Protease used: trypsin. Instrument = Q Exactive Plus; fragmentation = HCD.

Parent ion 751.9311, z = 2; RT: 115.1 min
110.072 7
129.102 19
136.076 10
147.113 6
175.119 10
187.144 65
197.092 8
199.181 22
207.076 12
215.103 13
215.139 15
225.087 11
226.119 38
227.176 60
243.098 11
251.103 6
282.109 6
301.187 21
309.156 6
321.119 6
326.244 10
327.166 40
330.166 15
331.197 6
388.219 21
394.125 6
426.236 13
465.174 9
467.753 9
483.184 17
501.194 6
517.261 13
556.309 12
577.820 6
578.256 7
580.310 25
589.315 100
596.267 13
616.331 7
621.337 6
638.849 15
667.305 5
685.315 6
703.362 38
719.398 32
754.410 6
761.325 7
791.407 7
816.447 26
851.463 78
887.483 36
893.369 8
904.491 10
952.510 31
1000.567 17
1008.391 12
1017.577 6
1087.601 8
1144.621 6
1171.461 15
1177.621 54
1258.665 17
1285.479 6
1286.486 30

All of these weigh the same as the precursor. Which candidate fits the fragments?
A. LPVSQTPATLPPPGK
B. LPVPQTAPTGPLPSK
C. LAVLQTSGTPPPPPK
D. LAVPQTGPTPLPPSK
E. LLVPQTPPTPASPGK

Choice E (LLVPQTPPTPASPGK).

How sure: 99%
Annotated peaks:
* 129.102 = y1-H2O
* 147.113 = y1
* 199.181 = a2
* 226.119 = int(PQ)
* 227.176 = b2
* 301.187 = y3
* 309.156 = int(PQT-H2O)
* 326.244 = b3
* 327.166 = int(PQT)
* 388.219 = y4
* 426.236 = y9++
* 467.753 = y10-H2O++
* 556.309 = y6
* 580.310 = y12-H2O++
* 589.315 = y12++
* 638.849 = y13++
* 754.410 = y8
* 851.463 = y9
* 952.510 = y10
* 1177.621 = y12